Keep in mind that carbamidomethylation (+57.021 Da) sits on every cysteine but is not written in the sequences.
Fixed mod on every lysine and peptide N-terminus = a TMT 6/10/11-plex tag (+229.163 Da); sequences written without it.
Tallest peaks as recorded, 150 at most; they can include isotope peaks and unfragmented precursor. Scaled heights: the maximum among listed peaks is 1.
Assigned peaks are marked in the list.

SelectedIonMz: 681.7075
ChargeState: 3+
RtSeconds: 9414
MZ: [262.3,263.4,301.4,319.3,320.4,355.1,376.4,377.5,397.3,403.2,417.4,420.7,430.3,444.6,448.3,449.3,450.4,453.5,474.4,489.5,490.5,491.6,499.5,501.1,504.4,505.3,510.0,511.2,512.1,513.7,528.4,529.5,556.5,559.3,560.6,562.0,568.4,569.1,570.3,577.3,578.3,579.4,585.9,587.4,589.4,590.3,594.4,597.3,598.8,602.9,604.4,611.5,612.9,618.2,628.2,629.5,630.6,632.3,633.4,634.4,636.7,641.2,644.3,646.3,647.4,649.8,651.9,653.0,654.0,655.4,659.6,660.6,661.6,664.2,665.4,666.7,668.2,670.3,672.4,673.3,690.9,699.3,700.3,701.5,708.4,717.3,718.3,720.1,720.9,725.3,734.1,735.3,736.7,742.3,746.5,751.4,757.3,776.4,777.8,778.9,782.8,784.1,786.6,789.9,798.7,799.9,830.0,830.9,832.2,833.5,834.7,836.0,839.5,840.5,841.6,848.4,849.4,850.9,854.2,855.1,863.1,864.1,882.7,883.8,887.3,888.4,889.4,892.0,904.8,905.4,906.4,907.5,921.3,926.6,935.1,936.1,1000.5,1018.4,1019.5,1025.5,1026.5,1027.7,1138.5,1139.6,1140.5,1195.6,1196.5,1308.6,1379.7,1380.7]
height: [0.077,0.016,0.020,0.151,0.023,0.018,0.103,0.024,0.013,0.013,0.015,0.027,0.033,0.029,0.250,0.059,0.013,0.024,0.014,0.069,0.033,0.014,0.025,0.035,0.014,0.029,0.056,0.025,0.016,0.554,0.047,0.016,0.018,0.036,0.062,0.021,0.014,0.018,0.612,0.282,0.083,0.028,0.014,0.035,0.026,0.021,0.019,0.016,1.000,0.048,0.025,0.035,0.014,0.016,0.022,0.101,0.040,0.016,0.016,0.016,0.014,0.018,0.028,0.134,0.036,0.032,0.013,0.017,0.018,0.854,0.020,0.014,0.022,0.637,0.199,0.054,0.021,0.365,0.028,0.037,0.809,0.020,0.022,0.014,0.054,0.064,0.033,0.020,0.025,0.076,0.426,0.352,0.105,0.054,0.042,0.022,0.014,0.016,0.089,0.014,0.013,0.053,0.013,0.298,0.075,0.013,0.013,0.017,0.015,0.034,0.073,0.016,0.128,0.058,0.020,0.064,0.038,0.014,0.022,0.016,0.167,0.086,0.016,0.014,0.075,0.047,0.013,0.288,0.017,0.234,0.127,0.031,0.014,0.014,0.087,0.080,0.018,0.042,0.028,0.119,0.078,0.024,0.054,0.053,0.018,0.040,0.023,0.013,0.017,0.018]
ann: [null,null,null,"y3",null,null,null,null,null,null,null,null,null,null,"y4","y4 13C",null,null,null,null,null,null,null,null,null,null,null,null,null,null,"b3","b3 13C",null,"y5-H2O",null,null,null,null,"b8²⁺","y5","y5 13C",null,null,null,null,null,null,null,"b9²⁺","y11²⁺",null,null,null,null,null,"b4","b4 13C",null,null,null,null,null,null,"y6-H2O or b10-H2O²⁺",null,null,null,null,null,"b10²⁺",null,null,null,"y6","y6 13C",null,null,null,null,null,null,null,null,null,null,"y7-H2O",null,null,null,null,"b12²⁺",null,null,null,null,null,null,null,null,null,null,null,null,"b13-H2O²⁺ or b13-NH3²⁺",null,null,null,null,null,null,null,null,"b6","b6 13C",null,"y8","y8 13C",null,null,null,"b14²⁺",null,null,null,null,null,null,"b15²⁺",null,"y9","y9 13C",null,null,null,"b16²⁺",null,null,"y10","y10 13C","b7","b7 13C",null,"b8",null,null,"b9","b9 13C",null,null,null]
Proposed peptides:
- GLQTPLWIGLASEEGSR | 99%
Theoretical neutral mass: 2042.0999 Da | Precursor mass error: +0.4 ppm | Protein's organism: Mus musculus

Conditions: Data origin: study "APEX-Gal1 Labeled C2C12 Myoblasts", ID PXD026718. Source species: Mus musculus. Recorded for this sample: strain: C2C12; material: myoblast cells; treatment: APEX-galectin-1 proximity labeling; extract: streptavidin enrichment of biotinylated proteins. Cleavage enzyme: trypsin. Instrument: Orbitrap Fusion, CID. MS2 resolution: low (0.5 m/z tolerance).